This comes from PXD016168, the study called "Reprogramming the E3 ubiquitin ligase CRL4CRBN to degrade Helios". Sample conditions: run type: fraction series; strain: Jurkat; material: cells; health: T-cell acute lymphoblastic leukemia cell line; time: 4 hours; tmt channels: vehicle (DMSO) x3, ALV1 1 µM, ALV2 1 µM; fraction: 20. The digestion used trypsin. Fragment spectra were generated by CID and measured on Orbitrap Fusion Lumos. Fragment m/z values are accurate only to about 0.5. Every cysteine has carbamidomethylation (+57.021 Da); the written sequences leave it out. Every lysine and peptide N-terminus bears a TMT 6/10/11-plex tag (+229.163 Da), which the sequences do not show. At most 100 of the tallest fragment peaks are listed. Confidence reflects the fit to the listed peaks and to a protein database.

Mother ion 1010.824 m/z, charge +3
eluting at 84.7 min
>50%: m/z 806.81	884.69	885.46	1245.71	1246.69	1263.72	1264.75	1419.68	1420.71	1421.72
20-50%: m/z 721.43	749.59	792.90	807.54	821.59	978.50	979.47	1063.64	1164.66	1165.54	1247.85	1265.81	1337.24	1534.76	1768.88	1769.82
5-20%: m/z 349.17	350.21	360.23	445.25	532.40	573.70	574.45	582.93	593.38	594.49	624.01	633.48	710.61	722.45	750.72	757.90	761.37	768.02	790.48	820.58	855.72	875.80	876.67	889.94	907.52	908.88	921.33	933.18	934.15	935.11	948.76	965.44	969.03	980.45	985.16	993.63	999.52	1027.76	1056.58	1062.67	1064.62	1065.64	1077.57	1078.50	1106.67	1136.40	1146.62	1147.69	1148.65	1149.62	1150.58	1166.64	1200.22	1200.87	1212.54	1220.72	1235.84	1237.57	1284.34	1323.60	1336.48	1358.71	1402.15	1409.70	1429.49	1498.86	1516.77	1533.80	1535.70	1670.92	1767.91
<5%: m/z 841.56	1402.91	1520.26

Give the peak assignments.
y3: 360.23
y6: 633.48
y8: 761.37
y9: 921.33
y10: 978.50
y11: 1077.57
y15: 1419.68
y15++: 710.61
y16: 1533.80
y17: 1670.92
y18: 1767.91
y18++: 884.69
y22++: 1062.67
y26++: 1284.34
b3: 593.38
b4: 721.43
b5: 820.58
b6: 907.52
b8: 1063.64
b9: 1164.66
b9++: 582.93
b10: 1263.72
b12++: 749.59
b13++: 806.81
b25++: 1336.48
b10-H2O: 1245.71
b16-H2O++: 933.18
b9-H2O or y24-H2O++: 1146.62
b4 M+1: 722.45
b8 M+1: 1064.62
y11 M+1: 1078.50
b9 M+1: 1165.54
b10-H2O M+1: 1246.69

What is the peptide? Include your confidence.
SFEQVSGVTVPHNPSSAVGCGAGTDANR
ID confidence: almost certain
Next best: n/a

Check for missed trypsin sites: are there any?
No missed cleavages.

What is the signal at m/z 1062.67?
m/z 1062.67 is due to y22++, that is, the last 22 residues (GVTVPHNPSSAVGCGAGTDANR), charge 2+.